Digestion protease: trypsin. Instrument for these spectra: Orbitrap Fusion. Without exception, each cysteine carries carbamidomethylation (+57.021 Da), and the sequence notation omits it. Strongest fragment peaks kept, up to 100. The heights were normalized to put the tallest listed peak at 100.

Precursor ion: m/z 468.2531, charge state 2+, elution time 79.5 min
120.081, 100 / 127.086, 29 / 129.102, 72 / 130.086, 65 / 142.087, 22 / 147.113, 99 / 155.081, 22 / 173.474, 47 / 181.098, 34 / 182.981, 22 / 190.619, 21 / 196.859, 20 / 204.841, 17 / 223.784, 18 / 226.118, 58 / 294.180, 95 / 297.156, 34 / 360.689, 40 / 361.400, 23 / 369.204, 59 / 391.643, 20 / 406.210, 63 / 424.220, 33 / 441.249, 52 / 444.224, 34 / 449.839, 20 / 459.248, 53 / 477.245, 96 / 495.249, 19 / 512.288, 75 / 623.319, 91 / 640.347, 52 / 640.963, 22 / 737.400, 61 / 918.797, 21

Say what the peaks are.
* 147.113 = y1
* 294.180 = y2
* 441.249 = y3
* 512.288 = y4
* 640.347 = y5
* 737.400 = y6
* 369.204 = y6++
* 142.087 = b1
* 424.220 = b4
* 495.249 = b5
* 129.102 = y1-H2O
* 130.086 = y1-NH3
* 623.319 = y5-NH3
* 360.689 = y6-NH3++
* 181.098 = b2-H2O
* 406.210 = b4-H2O
* 477.245 = b5-H2O
* 459.248 = p-H2O++
* 127.086 = int(GP-CO)
* 155.081 = int(GP)
* 226.118 = int(PQ)
* 297.156 = int(PQA)
* 444.224 = int(PQAF)
* 120.081 = imm(F)

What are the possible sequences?
(fo)-LGPQAFFK, very likely

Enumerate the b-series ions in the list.
b1, b4 and b5.

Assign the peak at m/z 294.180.
m/z 294.180 is identified as y2, representing the last 2 residues (FK), charge 1+.

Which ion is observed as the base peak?
It is imm(F) at m/z 120.081: the immonium ion of phenylalanine.